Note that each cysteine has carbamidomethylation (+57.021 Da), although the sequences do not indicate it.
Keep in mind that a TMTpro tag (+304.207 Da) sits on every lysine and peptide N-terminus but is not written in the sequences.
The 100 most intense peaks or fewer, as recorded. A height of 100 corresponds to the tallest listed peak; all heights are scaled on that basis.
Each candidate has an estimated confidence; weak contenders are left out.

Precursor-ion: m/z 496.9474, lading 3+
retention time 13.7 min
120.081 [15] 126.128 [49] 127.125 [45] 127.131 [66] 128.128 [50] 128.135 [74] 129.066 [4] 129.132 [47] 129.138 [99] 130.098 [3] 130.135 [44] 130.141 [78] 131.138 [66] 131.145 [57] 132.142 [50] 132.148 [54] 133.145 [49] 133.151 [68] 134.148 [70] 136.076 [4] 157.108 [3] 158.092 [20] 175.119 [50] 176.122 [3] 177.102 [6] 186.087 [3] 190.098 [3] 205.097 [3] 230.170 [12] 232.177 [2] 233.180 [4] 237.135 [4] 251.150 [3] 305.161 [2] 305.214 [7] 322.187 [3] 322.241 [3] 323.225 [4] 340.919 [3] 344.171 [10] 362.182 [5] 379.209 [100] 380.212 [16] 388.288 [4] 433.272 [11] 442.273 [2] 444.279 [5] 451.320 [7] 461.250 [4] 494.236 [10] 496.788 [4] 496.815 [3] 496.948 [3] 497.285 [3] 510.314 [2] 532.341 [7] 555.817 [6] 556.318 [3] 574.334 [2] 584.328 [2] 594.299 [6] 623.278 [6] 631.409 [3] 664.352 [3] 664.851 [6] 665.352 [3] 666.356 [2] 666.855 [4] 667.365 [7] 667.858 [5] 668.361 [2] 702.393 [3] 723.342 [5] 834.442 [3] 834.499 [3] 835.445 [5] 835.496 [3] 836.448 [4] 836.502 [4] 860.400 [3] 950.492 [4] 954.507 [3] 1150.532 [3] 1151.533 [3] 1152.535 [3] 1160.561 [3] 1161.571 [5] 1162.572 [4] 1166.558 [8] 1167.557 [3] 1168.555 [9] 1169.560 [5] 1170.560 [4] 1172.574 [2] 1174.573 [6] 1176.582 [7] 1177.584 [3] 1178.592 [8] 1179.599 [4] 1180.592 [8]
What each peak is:
120.081 → F immonium
126.128 → tag reporter
127.125 → tag reporter
127.131 → tag reporter
128.128 → tag reporter
128.135 → tag reporter
129.132 → tag reporter
129.138 → tag reporter
130.135 → tag reporter
130.141 → tag reporter
131.138 → tag reporter
131.145 → tag reporter
132.142 → tag reporter
132.148 → tag reporter
133.145 → tag reporter
133.151 → tag reporter
134.148 → tag reporter
157.108 → y1-H2O
158.092 → y1-NH3
175.119 → y1
176.122 → y1 13C
177.102 → GF-CO internal
205.097 → GF internal
305.161 → y2-NH3
305.214 → intact tag
322.187 → y2
362.182 → y3-NH3
379.209 → y3
380.212 → y3 13C
494.236 → y4
496.948 → p^3
497.285 → p^3 13C
555.817 → b4^2
556.318 → b4^2 13C
584.328 → b5^2
623.278 → y5
Sequence: KEEDGFR, probability 99%
Elemental formula: C53[13C]14H107N13[15N]4O20 | Calculated monoisotopic mass: 1487.8229 Da | Explained intensity: 81% | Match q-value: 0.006 | Precursor neutral mass: 1487.820 Da

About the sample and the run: Species sampled: Rattus norvegicus. The sample: material: whole brain. Protease used: trypsin. The mass spectrometer used was Orbitrap Fusion, with HCD as the fragmentation method.